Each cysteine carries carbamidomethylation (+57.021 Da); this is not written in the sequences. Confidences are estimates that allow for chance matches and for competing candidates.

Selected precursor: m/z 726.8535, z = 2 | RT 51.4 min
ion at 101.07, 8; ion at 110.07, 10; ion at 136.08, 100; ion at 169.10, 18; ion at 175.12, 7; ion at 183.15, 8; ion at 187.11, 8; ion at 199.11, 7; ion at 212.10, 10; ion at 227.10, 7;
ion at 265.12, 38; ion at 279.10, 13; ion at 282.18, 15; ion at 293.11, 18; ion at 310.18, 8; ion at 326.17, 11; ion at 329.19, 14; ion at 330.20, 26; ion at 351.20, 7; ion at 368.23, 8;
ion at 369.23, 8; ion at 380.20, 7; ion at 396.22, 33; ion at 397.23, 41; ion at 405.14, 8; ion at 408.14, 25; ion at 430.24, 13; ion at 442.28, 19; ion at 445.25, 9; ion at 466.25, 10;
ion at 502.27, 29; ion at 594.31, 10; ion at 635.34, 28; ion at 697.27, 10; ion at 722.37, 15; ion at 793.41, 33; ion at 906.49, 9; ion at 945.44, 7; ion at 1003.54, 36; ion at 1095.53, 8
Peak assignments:
101.07,Imm-Q
110.07,Imm-H
136.08,Imm-Y
175.12,y1
212.10,int NP
279.10,b2
282.18,int PLA
329.19,y3
396.22,int NPLA
466.25,y4
502.27,y9 2+
594.31,y5
722.37,y6
793.41,y7
906.49,y8
1003.54,y9
Putative peptide: YDGNPLAQQHGPR
Probability: 99%
Precursor mass error: +1.3 ppm

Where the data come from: The protein sample was treated with trypsin for digestion. Instrument: Q Exactive HF (fragmentation by HCD).